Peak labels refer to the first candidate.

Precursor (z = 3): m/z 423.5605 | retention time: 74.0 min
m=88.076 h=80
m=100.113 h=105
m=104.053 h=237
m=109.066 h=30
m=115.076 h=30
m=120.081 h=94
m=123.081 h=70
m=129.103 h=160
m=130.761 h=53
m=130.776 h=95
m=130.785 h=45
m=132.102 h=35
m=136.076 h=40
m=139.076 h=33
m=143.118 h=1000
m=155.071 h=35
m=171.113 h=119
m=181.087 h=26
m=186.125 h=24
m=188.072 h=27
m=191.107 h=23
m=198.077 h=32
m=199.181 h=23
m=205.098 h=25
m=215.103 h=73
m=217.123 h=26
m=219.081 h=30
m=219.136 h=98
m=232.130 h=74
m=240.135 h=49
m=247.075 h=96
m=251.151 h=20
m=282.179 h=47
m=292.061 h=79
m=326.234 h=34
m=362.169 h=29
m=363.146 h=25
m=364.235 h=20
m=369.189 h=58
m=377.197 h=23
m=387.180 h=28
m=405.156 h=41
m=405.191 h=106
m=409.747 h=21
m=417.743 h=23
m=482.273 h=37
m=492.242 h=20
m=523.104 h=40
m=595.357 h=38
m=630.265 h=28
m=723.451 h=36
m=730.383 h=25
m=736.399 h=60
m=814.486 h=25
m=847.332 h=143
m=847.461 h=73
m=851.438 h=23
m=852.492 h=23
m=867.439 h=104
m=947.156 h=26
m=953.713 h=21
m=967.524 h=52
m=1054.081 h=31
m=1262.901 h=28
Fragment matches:
232.13	y2
369.19	y3
482.27	y4
595.36	y5
723.45	y6
852.49	y7
967.52	y8
171.11	b2
215.10	y2-NH3
417.74	y7-H2O++
143.12	a2
219.08	int(MD-CO)
247.08	int(MD)
251.15	int(LH)
364.24	int(LLH)
104.05	imm. M
Peptide call: GLMDEKLLHNV
How sure: 99%
Mass error: +0.2 ppm; Backbone bonds with an ion: 8 of 10; Source protein: Microtubule-actin cross-linking factor 1, isoforms 1/2/3/4/5 (MACF1, Q9UPN3); Residues: 2358-2368; Taxon: Homo sapiens

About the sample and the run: organism=Homo sapiens. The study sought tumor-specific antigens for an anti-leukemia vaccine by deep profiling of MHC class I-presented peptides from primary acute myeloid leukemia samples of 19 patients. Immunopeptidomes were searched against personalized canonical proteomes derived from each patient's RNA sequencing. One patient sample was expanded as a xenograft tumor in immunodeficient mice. The peptides were analyzed without enzymatic digestion. What were the spectra measured on? Q Exactive HF.